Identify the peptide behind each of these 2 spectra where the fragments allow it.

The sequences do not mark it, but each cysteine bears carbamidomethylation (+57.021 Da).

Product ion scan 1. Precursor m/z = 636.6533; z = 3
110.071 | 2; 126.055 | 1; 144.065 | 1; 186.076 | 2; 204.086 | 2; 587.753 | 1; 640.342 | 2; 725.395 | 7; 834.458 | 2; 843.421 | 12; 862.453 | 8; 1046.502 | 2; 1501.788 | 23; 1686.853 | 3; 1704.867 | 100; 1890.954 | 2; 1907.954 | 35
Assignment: RASMLSKHTAFSSPMEK
Match confidence: about even
Peaks accounted for:
110.071: imm H
1501.788: b14
1907.954: parent

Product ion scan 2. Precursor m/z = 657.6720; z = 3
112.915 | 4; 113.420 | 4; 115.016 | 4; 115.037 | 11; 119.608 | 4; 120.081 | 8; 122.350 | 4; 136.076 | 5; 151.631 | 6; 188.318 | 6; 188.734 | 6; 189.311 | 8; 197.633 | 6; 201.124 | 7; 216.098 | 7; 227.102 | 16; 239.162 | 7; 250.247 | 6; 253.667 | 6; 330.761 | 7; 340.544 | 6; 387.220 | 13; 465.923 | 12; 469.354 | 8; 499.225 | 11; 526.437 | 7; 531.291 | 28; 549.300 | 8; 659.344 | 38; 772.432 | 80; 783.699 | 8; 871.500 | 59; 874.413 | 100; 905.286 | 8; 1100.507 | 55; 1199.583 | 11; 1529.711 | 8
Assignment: IPYPGMTNPEVIQNLER
Match confidence: highly likely
Formula: C87H139N23O27S
Matched intensity: 68%
Cleavages seen: 5 of 16
Order taken from the database: I1-N8, P9-E10, N14-R17
Peaks accounted for:
136.076: imm Y
216.098: int TN
227.102: int PE
531.291: y4
549.300: y9++
659.344: y5
772.432: y6
871.500: y7
874.413: b8
1100.507: b10
1199.583: b11

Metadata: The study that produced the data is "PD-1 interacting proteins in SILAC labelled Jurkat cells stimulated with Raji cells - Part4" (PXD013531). The biological source of the sample is Homo sapiens. Digestion was done with trypsin. Data were collected on Orbitrap Fusion Lumos. Where isotope peaks gave a fragment's charge, it was converted to its singly charged m/z.